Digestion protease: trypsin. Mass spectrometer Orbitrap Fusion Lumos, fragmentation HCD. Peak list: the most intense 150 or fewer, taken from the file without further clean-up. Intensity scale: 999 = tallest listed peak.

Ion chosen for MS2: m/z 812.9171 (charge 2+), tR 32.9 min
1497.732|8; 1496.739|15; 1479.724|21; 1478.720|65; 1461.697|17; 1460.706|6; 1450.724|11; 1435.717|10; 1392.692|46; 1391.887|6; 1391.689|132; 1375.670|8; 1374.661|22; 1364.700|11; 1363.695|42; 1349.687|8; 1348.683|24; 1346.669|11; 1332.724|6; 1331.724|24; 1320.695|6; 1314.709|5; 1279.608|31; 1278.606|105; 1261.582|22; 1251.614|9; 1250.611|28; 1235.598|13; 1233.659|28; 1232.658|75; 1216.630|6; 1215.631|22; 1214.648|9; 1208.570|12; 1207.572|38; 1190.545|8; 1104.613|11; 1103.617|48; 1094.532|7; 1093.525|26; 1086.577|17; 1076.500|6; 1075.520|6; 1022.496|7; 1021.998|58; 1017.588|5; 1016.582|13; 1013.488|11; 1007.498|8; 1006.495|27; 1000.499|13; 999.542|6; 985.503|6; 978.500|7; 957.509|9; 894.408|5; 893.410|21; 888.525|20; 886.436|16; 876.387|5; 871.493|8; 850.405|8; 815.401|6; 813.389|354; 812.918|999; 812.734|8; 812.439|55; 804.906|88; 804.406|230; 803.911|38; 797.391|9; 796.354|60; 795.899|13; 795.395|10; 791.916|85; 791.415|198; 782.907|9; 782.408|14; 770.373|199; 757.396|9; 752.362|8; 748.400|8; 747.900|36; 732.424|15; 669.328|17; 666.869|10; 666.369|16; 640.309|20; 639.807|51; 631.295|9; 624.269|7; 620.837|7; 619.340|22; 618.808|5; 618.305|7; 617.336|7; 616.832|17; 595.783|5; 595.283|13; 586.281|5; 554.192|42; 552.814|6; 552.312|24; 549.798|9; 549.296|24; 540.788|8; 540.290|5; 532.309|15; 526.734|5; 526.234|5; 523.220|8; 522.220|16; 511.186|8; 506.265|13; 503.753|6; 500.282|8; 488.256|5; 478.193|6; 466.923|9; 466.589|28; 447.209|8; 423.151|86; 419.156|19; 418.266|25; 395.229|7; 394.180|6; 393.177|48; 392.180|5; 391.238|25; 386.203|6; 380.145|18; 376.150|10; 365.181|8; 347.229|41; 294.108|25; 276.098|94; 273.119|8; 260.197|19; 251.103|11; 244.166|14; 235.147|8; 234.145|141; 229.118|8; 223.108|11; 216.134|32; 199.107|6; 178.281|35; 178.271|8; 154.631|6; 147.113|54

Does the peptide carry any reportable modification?
Yes. What should be reported: carbamylation on the N-terminus.

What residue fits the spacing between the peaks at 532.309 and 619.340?
A gap of 87.031 fits serine (S), residue mass 87.032.

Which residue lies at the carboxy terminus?
Lysine [K].

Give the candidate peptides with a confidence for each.
  [Carbamyl]-SYVESQRLSNALSK - probable, 90%

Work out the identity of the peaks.
y1 147.113
y2-18 216.134
int VE 229.118
y2 234.145
y2 13C 235.147
int SNA 273.119
b2-18 276.098
b2 294.108
y3 347.229
a3 365.181
int LSNA 386.203
int YVE 392.180
b3 393.177
b3 13C 394.180
y4 418.266
b7^2 447.209
y9-17^2 500.282
b8^2 503.753
b4 522.220
b4 13C 523.220
y5 532.309
y10^2 552.312
y10^2 13C 552.814
b10-18^2 595.283
b10-18^2 13C 595.783
y11^2 616.832
y11^2 13C 617.336
y6 619.340
b11-17^2 631.295
b11^2 639.807
b11^2 13C 640.309
y12^2 666.369
y12^2 13C 666.869
y7 732.424
y13^2 747.900
y13^2 13C 748.400
parent-18^2 803.911
parent-17^2 804.406
parent-17^2 13C 804.906
parent^2 812.918
y8-17 871.493
b7-17 876.387
y8 888.525
b7 893.410
b7 13C 894.408
a8 978.500
b8 1006.495
b8 13C 1007.498
y9 1016.582
y9 13C 1017.588
b9-18 1075.520
b9-17 1076.500
b9 1093.525
b9 13C 1094.532
y10 1103.617
y10 13C 1104.613
b10-17 1190.545
b10 1207.572
b10 13C 1208.570
y11-18 1214.648
y11-17 1215.631
y11-17 13C 1216.630
y11 1232.658
y11 13C 1233.659
a11 1250.611
a11 13C 1251.614
b11-17 1261.582
b11 1278.606
b11 13C 1279.608
y12-17 1314.709
y12 1331.724
y12 13C 1332.724
a12 1363.695
a12 13C 1364.700
b12-17 1374.661
b12-17 13C 1375.670
b12 1391.689
b12 13C 1392.692
a13 1450.724
b13-18 1460.706
b13-17 1461.697
b13 1478.720
b13 13C 1479.724

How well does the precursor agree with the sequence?
The m/z should be 812.9181 in theory, so the error is -1.2 ppm.

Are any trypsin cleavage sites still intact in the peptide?
The enzyme failed to cut after R7, giving a count of 1.